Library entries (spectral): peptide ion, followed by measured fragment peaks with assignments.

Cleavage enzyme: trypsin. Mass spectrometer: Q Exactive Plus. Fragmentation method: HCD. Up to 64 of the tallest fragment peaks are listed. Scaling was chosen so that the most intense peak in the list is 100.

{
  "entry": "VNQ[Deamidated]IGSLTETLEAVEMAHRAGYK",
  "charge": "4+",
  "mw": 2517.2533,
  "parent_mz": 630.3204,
  "mz": [173.127, 187.143, 197.091, 197.127, 199.179, 201.086, 201.122, 203.101, 213.085, 214.117, 215.138, 216.096, 226.081, 229.116, 231.095, 240.132, 243.132, 244.091, 261.154, 300.153, 314.169, 326.133, 341.180, 343.159, 357.173, 411.223, 438.233, 456.245, 467.237, 531.757, 574.291, 581.290, 582.282, 594.335, 600.292, 616.810, 655.004, 672.324, 674.327, 681.329, 688.028, 713.378, 721.052, 731.388, 737.872, 744.731, 779.390, 788.394, 796.414, 802.427, 805.373, 843.911, 852.915, 894.436, 903.439, 933.465, 960.486, 1023.005, 1032.010, 1044.498, 1062.506, 1161.576, 1232.613, 1361.659],
  "intensity": [29, 43, 23, 26, 13, 16, 26, 14, 17, 56, 58, 13, 11, 15, 21, 16, 20, 39, 12, 16, 13, 15, 13, 60, 16, 25, 19, 14, 14, 20, 15, 33, 17, 30, 11, 58, 43, 29, 12, 100, 24, 12, 18, 47, 50, 16, 17, 72, 13, 51, 12, 19, 47, 21, 54, 50, 12, 17, 20, 13, 68, 31, 29, 20],
  "annotation": ["SL-CO internal", "LT-CO internal", "b2-NH3+", "LT-H2O internal", "", "EA internal", "SL internal", "TE-CO internal", "TE-H2O internal", "b2+", "LT internal", "NQ[Deamidated]-CO internal", "", "VE internal", "TE internal", "", "Q[Deamidated]I internal", "NQ[Deamidated] internal", "", "Q[Deamidated]IG internal", "LEA internal", "b3-NH3+", "", "b3+", "NQ[Deamidated]I internal", "", "y4+", "b4+", "y8++", "y9++", "", "y10++", "b6-H2O+", "y5+", "b6+", "y11++", "", "y12-H2O++", "", "y12++", "", "b7+", "", "y6+", "y13++", "", "y14-H2O++", "y14++", "b8-H2O+", "y7+", "", "y15-H2O++", "y15++", "y16-H2O++", "y16++", "y8+", "", "y19-H2O++", "y19++", "y9-H2O+", "y9+", "y10+", "y11+", "y12+"]
}
Est. probability: 98%

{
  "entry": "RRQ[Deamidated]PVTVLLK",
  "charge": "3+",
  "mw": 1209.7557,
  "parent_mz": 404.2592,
  "mz": [84.045, 84.081, 86.097, 88.039, 101.071, 101.107, 102.055, 110.071, 112.087, 115.086, 120.081, 127.086, 129.066, 129.102, 130.049, 130.086, 136.075, 141.065, 143.117, 147.112, 155.081, 157.108, 157.133, 159.076, 159.113, 169.133, 171.112, 173.128, 175.118, 183.111, 183.149, 185.128, 185.164, 187.107, 187.143, 193.096, 197.128, 199.179, 201.123, 204.133, 207.111, 207.631, 221.630, 235.143, 246.180, 260.196, 301.186, 361.208, 370.213, 375.221, 397.735, 419.253, 419.747, 462.292, 471.304, 475.801, 476.289, 518.833, 519.814, 532.830, 541.842, 542.334, 694.376, 838.492],
  "intensity": [10, 42, 100, 2, 5, 2, 6, 14, 3, 4, 19, 3, 2, 47, 2, 30, 23, 3, 8, 32, 4, 3, 3, 3, 2, 2, 5, 6, 8, 2, 2, 2, 3, 2, 5, 2, 3, 2, 8, 2, 3, 6, 3, 2, 5, 5, 3, 2, 10, 2, 4, 6, 29, 15, 5, 2, 33, 4, 2, 6, 4, 2, 7, 3],
  "annotation": ["", "immonium K-NH3", "immonium L/I", "", "", "immonium K", "", "", "immonium R-NH3", "", "", "", "", "y1-H2O+", "", "y1-NH3+", "", "", "", "y1+", "", "b2++", "", "", "", "PV-CO internal", "", "VT-CO internal", "", "VT-H2O internal", "", "", "", "", "y3++", "", "PV internal", "", "VT internal", "", "", "", "b3++", "", "", "y2+", "", "b6-H2O++", "b6++", "", "", "", "b7++", "", "", "", "b8++", "y9-H2O++", "", "b9++", "", "", "", "b7+"]
}
Est. probability: 98%